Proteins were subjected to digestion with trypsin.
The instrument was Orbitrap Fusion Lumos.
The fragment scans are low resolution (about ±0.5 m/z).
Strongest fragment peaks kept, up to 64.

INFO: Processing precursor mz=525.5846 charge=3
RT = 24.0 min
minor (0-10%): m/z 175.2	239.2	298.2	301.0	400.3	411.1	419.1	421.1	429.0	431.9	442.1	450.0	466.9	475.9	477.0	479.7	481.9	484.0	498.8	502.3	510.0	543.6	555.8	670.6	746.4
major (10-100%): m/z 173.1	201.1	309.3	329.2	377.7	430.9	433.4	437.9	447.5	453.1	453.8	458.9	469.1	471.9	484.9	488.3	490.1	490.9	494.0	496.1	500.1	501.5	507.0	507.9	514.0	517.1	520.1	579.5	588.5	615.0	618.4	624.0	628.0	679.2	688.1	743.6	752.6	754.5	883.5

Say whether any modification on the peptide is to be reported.
None to report.

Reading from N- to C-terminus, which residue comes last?
Arginine, symbol R.

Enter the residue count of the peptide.
Residue count: 14.

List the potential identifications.
AEQAEGDKKQAEDR
Confidence: secure

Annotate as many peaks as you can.
175.2 y1, 419.1 y3, 490.1 y4, 618.4 y5, 746.4 y6, 437.9 y7 2+, 588.5 y10 2+, 624.0 y11 2+, 688.1 y12 2+, 752.6 y13 2+, 201.1 b2, 329.2 b3, 400.3 b4, 479.7 b9 2+, 543.6 b10 2+, 173.1 a2

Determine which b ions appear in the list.
b2, b3, b4, b9 and b10.

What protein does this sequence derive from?
Tropomyosin beta chain isoform X1 (TPM2, A0ABM5FUY5), residues 22 to 35.